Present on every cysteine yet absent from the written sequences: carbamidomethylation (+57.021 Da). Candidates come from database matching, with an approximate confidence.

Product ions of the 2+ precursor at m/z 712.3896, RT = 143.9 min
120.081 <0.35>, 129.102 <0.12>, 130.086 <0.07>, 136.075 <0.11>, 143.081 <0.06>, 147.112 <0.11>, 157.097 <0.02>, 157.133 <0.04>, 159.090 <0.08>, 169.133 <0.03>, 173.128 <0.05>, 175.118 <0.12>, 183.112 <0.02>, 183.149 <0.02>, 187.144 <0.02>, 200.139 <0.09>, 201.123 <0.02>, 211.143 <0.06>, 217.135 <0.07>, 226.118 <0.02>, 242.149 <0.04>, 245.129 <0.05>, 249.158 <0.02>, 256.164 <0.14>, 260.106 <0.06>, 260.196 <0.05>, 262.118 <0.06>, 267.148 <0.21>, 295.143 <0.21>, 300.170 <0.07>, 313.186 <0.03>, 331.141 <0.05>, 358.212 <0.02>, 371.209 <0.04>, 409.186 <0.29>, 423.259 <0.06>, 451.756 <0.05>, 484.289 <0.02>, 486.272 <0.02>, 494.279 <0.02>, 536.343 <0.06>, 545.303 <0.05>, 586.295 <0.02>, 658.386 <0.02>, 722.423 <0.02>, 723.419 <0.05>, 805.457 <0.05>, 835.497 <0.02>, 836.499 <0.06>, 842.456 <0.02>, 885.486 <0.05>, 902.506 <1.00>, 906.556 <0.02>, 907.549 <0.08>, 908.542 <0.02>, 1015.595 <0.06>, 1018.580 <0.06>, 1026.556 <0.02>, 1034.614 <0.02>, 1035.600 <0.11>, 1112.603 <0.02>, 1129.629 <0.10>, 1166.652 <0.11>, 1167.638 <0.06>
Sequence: FFNIPFLQLQ[Deamidated]R
Estimated confidence: 0.55
Other possibilities: FFNIPFLQ[Deamidated]LQR (0.45)
Localization is not certain.
Source protein: Rab-like protein 6 (RABL6, Q3YEC7)
Protein positions: 226-236
Taxon: Homo sapiens
Neutral mass: 1422.765 Da
Marked peaks for the first candidate: {"120.081": "F immonium", "175.118": "y1", "183.149": "internal IP-CO", "211.143": "internal IP", "242.149": "internal LQ", "245.129": "internal PF", "262.118": "internal FN", "267.148": "a2", "295.143": "b2", "358.212": "internal IPF", "409.186": "b3", "451.756": "y7++", "486.272": "internal PFLQ", "545.303": "y4", "658.386": "y5", "805.457": "y6", "885.486": "y7-NH3", "902.506": "y7", "1015.595": "y8", "1112.603": "y9-NH3", "1129.629": "y9"}
Probable co-eluting peptide: AAIMQALWLYIK, charge 2, m/z 710.90; its peaks: b2 143.081, y1 147.112, b3 256.164, y2 260.196, y3 423.259, y4 536.343, y5 722.423

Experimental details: Taxon: Homo sapiens. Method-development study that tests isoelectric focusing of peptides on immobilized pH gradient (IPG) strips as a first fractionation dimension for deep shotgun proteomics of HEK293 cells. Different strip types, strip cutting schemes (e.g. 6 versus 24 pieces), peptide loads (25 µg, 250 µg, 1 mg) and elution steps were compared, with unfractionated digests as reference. Experimental condition: run type: fraction series; strain: HEK293; material: cells; dose: 1 mg peptide; fraction: 06. Enzymatic digestion was performed using trypsin. Fragmented using HCD.